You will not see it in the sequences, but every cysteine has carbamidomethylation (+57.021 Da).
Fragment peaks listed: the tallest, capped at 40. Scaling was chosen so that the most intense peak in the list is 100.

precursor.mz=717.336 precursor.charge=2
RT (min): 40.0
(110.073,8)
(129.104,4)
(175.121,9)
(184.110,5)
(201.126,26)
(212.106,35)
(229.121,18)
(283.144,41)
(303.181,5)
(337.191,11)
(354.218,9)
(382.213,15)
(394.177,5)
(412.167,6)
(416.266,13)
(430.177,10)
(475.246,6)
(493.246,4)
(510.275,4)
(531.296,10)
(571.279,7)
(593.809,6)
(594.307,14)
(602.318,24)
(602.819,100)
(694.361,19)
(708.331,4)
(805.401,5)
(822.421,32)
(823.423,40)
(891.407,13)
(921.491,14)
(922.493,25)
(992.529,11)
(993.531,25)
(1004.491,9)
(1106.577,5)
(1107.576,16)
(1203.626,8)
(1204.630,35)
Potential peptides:
#1 EYHLTEADWNR	highly likely
Chemical formula: C63H88N18O21
Matched intensity: 11%
Bond coverage: 5 of 10
Measured neutral mass: 1432.657 Da
Labelled peaks: 110.073 imm. H, 175.121 y1, 412.167 b3-H2O, 430.177 b3, 475.246 y3, 571.279 y9++, 708.331 prec-H2O++, 891.407 y7, 1004.491 y8
Looks chimeric with: VEPNAVQYDLQR (2+), giving 229.121 b2, 303.181 y2, 416.266 y3, 531.296 y4, 694.361 y5, 822.421 y6, 921.491 y7, 992.529 y8, 1106.577 y9, 1203.626 y10

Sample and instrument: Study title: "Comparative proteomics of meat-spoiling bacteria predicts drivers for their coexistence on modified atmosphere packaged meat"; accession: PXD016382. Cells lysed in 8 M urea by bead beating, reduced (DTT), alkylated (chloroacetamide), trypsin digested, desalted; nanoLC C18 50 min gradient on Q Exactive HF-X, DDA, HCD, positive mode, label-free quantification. Sample details: material: bacterial cells; medium: meat simulation medium; time: exponential growth phase. Digestion: trypsin. Acquisition details: instrument Q Exactive HF-X, fragmentation HCD.